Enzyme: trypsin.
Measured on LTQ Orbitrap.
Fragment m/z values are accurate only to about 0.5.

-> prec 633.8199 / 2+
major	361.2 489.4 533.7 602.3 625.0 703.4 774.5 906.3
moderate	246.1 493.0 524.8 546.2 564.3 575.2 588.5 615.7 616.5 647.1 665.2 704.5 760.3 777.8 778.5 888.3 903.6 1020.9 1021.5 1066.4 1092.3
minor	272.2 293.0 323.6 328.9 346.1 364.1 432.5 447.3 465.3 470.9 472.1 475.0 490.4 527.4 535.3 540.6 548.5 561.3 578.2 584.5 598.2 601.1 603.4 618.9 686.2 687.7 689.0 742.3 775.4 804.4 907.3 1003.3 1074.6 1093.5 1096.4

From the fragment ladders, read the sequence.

The precursor appears at m/z 633.8199 with charge 2+; its neutral mass is 1265.625 Da.

With water plus a proton (19.018) as the starting point, the y ladder from the C-terminus reads:
y2 246.1: +227.1 = a gap that may be A + R, or K/Q + V, or L/I + N (this step gives no order)
y3 361.2: +115.1 = D
y4 489.4: +128.2 = K/Q
y5 602.3: +112.9 = L/I
y6 703.4: +101.1 = T
y7 774.5: +71.1 = A
y8 903.6: +129.1 = E
y9 1066.4: +162.8 = Y
Step from the final y ion to the whole peptide (MH+): 200.2 = a gap that may be A + E, or L/I + S, or T + V (this step gives no order)

The b series is read from the N-terminus and starts from a proton (1.007):
b? 364.1: +363.1 = a gap that this step does not resolve
b? 493.0: +128.9 = E
b? 564.3: +71.3 = A
b? 665.2: +100.9 = T
b? 778.5: +113.3 = L/I
b? 906.3: +127.8 = K/Q
b? 1021.5: +115.2 = D
b? 1092.3: +70.8 = A
Mass difference, last b ion to MH+ minus H2O: 156.3 = R

Sequence with mass gaps: [gap 200.2]YEATL(K/Q)DAR. L stands for leucine or isoleucine, which have the same mass.

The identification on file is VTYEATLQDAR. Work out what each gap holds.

200.2 Da is VT, whose residues add up to 200.116.
The peptide's calculated mass is 1265.625 Da.

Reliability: confident
Fragment annotation:
246.1 y2
346.1 b3-H2O
361.2 y3
364.1 b3
465.3 a4
472.1 y4-NH3
489.4 y4
490.4 y4 13C
493.0 b4
533.7 y9++
546.2 b5-H2O
564.3 b5
602.3 y5
603.4 y5 13C
625.0 precursor-H2O++
665.2 b6
703.4 y6
704.5 y6 13C
774.5 y7
775.4 y7 13C
778.5 b7
903.6 y8
906.3 b8
907.3 b8 13C
1003.3 b9-H2O
1021.5 b9
1066.4 y9
1074.6 b10-H2O
1092.3 b10